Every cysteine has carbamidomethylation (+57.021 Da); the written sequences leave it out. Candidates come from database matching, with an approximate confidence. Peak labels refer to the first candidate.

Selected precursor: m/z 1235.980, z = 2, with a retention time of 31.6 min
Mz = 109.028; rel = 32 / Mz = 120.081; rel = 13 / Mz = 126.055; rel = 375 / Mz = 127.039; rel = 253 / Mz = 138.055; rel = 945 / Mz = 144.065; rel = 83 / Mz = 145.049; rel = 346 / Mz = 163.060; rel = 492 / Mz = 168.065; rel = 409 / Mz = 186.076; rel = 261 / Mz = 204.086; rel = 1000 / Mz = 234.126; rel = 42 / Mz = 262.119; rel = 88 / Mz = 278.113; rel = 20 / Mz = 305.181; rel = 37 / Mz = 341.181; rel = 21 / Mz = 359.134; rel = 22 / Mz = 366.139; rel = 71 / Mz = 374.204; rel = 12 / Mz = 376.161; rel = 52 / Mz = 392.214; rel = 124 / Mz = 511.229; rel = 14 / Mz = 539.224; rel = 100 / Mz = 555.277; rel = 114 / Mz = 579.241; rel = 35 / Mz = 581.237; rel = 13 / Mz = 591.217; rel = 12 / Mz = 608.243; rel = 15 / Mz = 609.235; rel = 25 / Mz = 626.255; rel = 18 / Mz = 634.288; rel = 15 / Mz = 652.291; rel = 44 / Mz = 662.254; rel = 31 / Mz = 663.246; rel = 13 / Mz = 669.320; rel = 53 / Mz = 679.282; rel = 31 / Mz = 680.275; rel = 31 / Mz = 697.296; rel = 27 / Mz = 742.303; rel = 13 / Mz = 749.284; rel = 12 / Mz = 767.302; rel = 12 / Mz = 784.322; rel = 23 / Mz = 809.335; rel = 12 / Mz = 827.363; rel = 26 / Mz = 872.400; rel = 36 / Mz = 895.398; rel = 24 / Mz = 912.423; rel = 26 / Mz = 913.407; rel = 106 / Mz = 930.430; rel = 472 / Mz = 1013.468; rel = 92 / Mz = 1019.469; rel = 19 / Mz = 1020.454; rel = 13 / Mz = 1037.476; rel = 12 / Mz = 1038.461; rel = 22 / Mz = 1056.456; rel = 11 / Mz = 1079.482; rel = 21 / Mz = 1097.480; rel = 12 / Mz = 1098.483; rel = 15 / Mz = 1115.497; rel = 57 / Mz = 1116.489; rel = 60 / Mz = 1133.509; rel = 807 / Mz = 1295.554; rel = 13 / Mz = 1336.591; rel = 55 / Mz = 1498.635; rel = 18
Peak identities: 305.181 y3 | 392.214 y4 | 555.277 y5 | 669.320 y6 | 262.119 b2 | 376.161 b3 | 539.224 b4 | 626.255 b5 | 697.296 b6 | 784.322 b7 | 374.204 y4-H2O | 652.291 y6-NH3 | 359.134 b3-NH3 | 608.243 b5-H2O | 609.235 b5-NH3 | 679.282 b6-H2O | 767.302 b7-NH3 | 234.126 a2 | 511.229 a4 | 138.055 oxonium HexNAc fragment | 144.065 oxonium HexNAc fragment | 168.065 oxonium HexNAc-2H2O | 186.076 oxonium HexNAc-H2O | 204.086 oxonium HexNAc | 366.139 oxonium HexHexNAc | 930.430 Y0 | 1133.509 Y1 | 1336.591 Y2 | 1498.635 Y3 | 278.113 int NY | 120.081 imm F
Suggested sequence: NFN[Glycan:HexNAc2Hex7]YSASK 90%
Chemical formula: C99H155N13O59
Theoretical neutral mass: 2469.9528 Da
Intensity explained: 69%
Bonds covered: 6 of 7
Protein match: Inactive pancreatic lipase-related protein 1 (Pnliprp1, Q5BKQ4)
Location: 157-164
Observed mass: 2469.945 Da

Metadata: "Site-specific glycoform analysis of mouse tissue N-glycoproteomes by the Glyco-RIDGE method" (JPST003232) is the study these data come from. Taxonomy: Mus musculus. Tissue proteins digested, glycopeptides enriched and desialylated (sialidase), optionally fractionated on ODS; analysed on monolithic column nanoLC with LTQ Orbitrap Velos, data-dependent HCD. Sample details: material: pancreas. Enzyme: trypsin. Acquired on LTQ Orbitrap Velos.